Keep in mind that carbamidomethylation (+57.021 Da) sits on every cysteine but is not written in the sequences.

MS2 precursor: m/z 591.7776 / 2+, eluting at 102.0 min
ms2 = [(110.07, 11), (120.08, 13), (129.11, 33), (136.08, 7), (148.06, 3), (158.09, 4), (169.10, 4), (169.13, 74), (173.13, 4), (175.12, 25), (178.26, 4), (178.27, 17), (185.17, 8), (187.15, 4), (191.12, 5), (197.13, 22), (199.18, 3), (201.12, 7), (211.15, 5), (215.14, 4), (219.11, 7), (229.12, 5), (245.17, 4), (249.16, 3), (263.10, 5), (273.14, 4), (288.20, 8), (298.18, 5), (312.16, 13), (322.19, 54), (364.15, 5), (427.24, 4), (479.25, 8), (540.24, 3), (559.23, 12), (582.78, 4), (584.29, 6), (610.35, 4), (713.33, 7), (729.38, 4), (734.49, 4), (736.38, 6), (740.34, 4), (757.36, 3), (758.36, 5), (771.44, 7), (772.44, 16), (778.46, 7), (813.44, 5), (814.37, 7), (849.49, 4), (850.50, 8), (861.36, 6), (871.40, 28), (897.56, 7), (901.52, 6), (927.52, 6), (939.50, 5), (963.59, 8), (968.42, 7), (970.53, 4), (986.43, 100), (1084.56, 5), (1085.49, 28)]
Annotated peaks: 175.12 -> y1, 322.19 -> y2, 584.29 -> y4, 713.33 -> y5, 814.37 -> y6, 871.40 -> y7, 986.43 -> y8, 1085.49 -> y9, 197.13 -> b2, 312.16 -> b3, 861.36 -> b8, 158.09 -> y1-17, 968.42 -> y8-18, 169.13 -> a2, 582.78 -> precursor-18(2+), 263.10 -> internal FD, 120.08 -> immonium F
Proposed peptides:
1. PVDGTEFDFR (99%)
Modified residues: none; Precursor mass error: +4.5 ppm; Cleavages seen: 8 of 9; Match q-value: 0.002; Source protein: Aldose 1-epimerase (galM, Q2K308); Residues: 214-223; Species: Rhizobium etli; Measured neutral mass: 1181.541 Da; Order taken from the database: F7-D8

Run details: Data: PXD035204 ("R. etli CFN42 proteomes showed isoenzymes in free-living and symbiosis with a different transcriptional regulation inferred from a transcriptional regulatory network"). This sample is of Rhizobium etli CFN 42 origin. Recorded for this sample: strain: CFN42; material: bacteroids from root nodules; setting: symbiosis with Phaseolus vulgaris; time: 18 days post-inoculation. Proteolysis: trypsin. Spectra were acquired by HCD fragmentation; the instrument was LTQ.